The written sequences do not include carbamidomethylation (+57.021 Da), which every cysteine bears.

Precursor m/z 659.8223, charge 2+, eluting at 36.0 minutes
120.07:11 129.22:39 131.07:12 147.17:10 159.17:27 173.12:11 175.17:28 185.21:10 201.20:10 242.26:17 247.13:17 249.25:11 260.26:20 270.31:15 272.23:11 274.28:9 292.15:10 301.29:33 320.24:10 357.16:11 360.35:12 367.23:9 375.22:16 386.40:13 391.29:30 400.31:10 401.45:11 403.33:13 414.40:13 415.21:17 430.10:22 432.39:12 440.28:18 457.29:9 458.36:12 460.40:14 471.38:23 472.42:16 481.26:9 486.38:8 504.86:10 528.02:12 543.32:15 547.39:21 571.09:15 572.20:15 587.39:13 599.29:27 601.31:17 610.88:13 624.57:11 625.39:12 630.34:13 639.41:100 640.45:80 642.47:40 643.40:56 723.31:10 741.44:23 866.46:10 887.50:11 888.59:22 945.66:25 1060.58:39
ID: SATN(deam)GFTPAPQAR
Assignment confidence: 50%
Other possibilities: SATNGFTPAPQ(deam)AR - 40%
Measured neutral mass: 1317.630 Da
What each peak is (best match):
120.07 11 immonium F
129.22 39 n/a
131.07 12 a(2)
147.17 10 n/a
159.17 27 b(2)
173.12 11 n/a
175.17 28 y(1)
185.21 10 n/a
201.20 10 n/a
242.26 17 b(3)-H2O
247.13 17 n/a
249.25 11 n/a
260.26 20 b(3)
270.31 15 n/a
272.23 11 n/a
274.28 9 n/a
292.15 10 n/a
301.29 33 n/a
320.24 10 y(6)²⁺
357.16 11 b(4)-H2O
360.35 12 n/a
367.23 9 n/a
375.22 16 b(4)
386.40 13 n/a
391.29 30 n/a
400.31 10 n/a
401.45 11 n/a
403.33 13 n/a
414.40 13 n/a
415.21 17 b(5)-NH3
430.10 22 n/a
432.39 12 b(5)
440.28 18 n/a
457.29 9 n/a
458.36 12 n/a
460.40 14 n/a
471.38 23 y(4)
472.42 16 n/a
481.26 9 n/a
486.38 8 n/a
504.86 10 n/a
528.02 12 n/a
543.32 15 n/a
547.39 21 n/a
571.09 15 n/a
572.20 15 n/a
587.39 13 n/a
599.29 27 n/a
601.31 17 n/a
610.88 13 n/a
624.57 11 n/a
625.39 12 n/a
630.34 13 n/a
639.41 100 y(6)
640.45 80 n/a
642.47 40 n/a
643.40 56 n/a
723.31 10 n/a
741.44 23 n/a
866.46 10 n/a
887.50 11 y(8)
888.59 22 n/a
945.66 25 b(10)
1060.58 39 n/a

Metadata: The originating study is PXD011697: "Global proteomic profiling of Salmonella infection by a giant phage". The sample material stems from Salmonella phage SPN3US. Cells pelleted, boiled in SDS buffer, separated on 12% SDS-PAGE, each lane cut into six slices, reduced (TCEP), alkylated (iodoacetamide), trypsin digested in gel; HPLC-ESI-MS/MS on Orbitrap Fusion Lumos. The sample: material: cells; medium: M9CA medium with glucose. Protease used: trypsin. Source instrument: Orbitrap Fusion Lumos. Fragments were measured at unit resolution, so match them within 0.5 m/z.